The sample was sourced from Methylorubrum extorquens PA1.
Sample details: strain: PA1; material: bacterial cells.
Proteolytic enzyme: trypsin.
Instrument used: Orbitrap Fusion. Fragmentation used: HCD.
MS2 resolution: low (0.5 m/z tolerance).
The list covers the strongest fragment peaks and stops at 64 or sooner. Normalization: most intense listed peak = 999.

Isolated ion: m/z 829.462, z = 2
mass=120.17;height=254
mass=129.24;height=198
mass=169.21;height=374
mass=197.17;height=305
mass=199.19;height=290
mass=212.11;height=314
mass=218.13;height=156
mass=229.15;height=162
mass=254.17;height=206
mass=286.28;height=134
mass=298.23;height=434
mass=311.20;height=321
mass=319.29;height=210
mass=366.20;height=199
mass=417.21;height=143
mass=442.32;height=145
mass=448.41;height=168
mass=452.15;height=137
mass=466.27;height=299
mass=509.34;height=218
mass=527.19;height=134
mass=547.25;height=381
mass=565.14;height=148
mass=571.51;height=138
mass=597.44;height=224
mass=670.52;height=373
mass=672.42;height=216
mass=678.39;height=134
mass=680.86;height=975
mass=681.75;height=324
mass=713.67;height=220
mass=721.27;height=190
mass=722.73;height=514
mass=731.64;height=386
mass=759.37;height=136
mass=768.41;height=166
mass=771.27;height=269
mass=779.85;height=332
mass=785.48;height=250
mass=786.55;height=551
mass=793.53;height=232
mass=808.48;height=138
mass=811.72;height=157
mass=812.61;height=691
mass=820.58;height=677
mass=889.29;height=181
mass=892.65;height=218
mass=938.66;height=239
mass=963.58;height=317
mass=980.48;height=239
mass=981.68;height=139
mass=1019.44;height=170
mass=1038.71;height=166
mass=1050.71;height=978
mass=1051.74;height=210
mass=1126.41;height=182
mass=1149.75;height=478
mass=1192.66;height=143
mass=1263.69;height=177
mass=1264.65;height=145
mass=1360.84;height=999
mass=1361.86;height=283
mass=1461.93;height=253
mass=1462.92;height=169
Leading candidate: VPTPNVSAVDLVFTAK
Chance of being right: 99%
Chemical formula: C76H124N18O23
Explained intensity: 55%
Order not fixed by the main ion series: L11-V12, A15-K16
Peak identities: immonium F = 120.17, y1-H2O = 129.24, a2 = 169.21, b2 = 197.17, y2 = 218.13, b3 = 298.23, y3 = 319.29, y4-H2O = 448.41, y4 = 466.27, b5 = 509.34, b7-NH3 or y6 = 678.39, y13++ = 680.86, y14++ = 731.64, y15++ = 779.85, y7 = 793.53, prec-H2O++ = 820.58, y8 = 892.65, y9 = 963.58, b10 = 980.48, b10 isotope = 981.68, y10 = 1050.71, y10 isotope = 1051.74, y11 = 1149.75, b12 = 1192.66, y12 = 1263.69, y12 isotope = 1264.65, y13 = 1360.84, y13 isotope = 1361.86, y14 = 1461.93, y14 isotope = 1462.92